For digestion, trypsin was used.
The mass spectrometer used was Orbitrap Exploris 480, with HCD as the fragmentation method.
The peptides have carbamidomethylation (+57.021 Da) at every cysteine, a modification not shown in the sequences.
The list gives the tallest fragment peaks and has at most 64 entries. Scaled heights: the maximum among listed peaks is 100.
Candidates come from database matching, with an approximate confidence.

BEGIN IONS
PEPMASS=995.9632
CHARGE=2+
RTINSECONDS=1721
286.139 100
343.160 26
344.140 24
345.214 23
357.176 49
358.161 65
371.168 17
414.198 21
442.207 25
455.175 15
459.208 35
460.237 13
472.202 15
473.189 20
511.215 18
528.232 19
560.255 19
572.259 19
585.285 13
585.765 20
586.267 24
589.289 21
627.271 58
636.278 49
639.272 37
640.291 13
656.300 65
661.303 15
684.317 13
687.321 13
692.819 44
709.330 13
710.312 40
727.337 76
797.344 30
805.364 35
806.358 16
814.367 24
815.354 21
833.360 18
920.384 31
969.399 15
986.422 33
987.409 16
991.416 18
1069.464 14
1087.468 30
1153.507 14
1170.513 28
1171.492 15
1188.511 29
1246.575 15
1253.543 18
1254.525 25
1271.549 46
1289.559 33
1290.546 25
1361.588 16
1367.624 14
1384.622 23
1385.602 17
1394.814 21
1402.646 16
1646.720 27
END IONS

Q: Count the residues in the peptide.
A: 20 residues.

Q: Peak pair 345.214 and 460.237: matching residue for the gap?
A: Between the peaks lies a gap of 115.023, matching aspartate (D), for which the residue mass is 115.027.

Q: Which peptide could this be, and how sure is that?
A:
  DVAAGNQASGDTTTLEDLNV [0.99]

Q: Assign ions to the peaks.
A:
345.214 y3+
460.237 y4+
589.289 y5+
286.139 b3+
357.176 b4+
414.198 b5+
656.300 b7+
727.337 b8+
814.367 b9+
986.422 b11+
1087.468 b12+
1188.511 b13+
1289.559 b14+
1402.646 b15+
1646.720 b17+
572.259 y5-NH3+
1246.575 y12-H2O+
511.215 b6-NH3+
639.272 b7-NH3+
709.330 b8-H2O+
710.312 b8-NH3+
797.344 b9-NH3+
969.399 b11-NH3+
1069.464 b12-H2O+
1171.492 b13-NH3+
1271.549 b14-H2O+
1384.622 b15-H2O+
343.160 DLN internal
358.161 LED internal
371.168 AGNQ internal
459.208 TLED internal
472.202 EDLN internal

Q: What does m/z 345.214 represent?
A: The ion at m/z 345.214 is y3+, corresponding to the last 3 residues (LNV), charge 1+.

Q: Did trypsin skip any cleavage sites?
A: There are none.